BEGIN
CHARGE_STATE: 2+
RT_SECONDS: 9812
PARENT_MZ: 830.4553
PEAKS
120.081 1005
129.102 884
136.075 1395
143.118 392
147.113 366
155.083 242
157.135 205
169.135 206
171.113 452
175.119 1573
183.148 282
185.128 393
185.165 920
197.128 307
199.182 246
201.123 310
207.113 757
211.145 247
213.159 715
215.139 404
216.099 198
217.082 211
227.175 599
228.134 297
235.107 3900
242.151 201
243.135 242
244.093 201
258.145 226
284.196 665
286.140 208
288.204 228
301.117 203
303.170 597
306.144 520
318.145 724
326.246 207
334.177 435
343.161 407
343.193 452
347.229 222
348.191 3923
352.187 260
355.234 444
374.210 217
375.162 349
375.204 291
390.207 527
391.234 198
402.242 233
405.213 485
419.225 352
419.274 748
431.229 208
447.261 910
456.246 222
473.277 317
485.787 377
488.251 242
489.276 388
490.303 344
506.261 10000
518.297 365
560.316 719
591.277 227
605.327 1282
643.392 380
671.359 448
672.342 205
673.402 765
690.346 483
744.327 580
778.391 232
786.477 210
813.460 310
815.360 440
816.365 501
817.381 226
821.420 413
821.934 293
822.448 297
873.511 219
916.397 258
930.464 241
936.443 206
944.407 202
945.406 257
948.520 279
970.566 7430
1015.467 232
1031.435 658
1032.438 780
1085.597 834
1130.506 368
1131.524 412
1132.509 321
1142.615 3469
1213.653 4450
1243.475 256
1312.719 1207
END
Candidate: YALVAGDPSILAVNTR
Assignment confidence: moderate, 80%
Other candidates: YAIVAGDPSIIAVNTR [very weak, 15%]
Mass alone cannot separate the I and L versions.
Ion assignments (first sequence):
  136.075 immonium Y
  143.118 int(VA-CO)
  157.135 int(AL-CO)
  171.113 int(VA)
  175.119 y1
  185.128 int(AL)
  185.165 int(LV-CO)
  199.182 int(IL-CO)
  201.123 int(SI)
  207.113 a2
  213.159 int(LV)
  216.099 int(NT)
  227.175 int(IL)
  228.134 int(VAG)
  235.107 b2
  244.093 int(AGD)
  284.196 int(ALV)
  343.161 int(VAGD)
  348.191 b3
  355.234 int(ALVA)
  390.207 y3
  447.261 b4
  485.787 y9++
  489.276 y4
  490.303 a5
  518.297 b5
  560.316 y5
  673.402 y6
  690.346 b7
  786.477 y7
  873.511 y8
  970.566 y9
  1085.597 y10
  1142.615 y11
  1213.653 y12
  1312.719 y13

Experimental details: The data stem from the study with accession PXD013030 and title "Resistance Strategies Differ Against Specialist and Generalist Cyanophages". Sample conditions: organism: Synechococcus; treatment: cyanophage infection. Protein digestion was performed with trypsin. Precursors were fragmented using HCD; instrument: Q Exactive.